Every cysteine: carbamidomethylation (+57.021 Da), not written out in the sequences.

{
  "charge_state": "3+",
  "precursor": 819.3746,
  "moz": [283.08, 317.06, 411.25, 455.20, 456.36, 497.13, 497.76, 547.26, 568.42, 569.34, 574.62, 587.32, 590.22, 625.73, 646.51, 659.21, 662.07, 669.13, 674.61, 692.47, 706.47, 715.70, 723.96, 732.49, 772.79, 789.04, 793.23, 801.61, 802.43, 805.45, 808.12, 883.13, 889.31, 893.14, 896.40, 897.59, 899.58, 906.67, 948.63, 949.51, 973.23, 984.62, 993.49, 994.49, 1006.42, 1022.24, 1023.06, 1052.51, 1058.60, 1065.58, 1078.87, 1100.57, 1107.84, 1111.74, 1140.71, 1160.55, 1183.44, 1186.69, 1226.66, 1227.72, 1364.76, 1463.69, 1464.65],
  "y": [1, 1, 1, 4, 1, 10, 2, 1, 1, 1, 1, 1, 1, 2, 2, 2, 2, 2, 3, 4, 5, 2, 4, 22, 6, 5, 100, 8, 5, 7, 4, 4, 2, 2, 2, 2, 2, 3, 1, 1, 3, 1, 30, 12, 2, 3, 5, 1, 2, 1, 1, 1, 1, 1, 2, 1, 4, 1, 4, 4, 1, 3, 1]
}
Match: NYQDGNITTNENVPSYEAQYK[Label:13C(6)15N(2)] (0.90)
Elemental formula: C99[13C]6H154N26[15N]2O40; Theoretical neutral mass: 2455.1019 Da; Mass error: +0.0 ppm; Intensity explained: 30%; Bonds covered: 3 of 20; Protein match: Staphylococcal tandem lipoprotein (lpl9nm, A0A0H3K710)
Annotated peaks: y8(2+) (497.13); b6 (692.47); b13(2+) (732.49); b7 (805.45); y15(2+) (883.13); y8 (993.49); y8 13C (994.49); b13 (1463.69); b13 13C (1464.65)

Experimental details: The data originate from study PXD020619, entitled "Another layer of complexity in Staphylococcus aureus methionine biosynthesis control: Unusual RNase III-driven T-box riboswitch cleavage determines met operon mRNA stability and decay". This one is from Staphylococcus aureus subsp. aureus str. Newman. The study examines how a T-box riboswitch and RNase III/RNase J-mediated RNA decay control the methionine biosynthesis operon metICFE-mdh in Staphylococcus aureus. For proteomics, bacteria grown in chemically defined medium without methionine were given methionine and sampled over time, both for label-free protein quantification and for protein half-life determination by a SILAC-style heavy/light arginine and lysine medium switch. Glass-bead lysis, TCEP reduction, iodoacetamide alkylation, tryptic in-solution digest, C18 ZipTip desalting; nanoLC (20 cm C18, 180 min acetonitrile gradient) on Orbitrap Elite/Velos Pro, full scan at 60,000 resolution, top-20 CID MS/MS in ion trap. Conditions of this sample: strain: Newman; material: cells; medium: chemically defined medium without methionine; treatment: methionine addition after methionine deprivation; dose: 10 mM methionine. Proteins were proteolysed with trypsin. Fragments were measured at unit resolution, so match them within 0.5 m/z.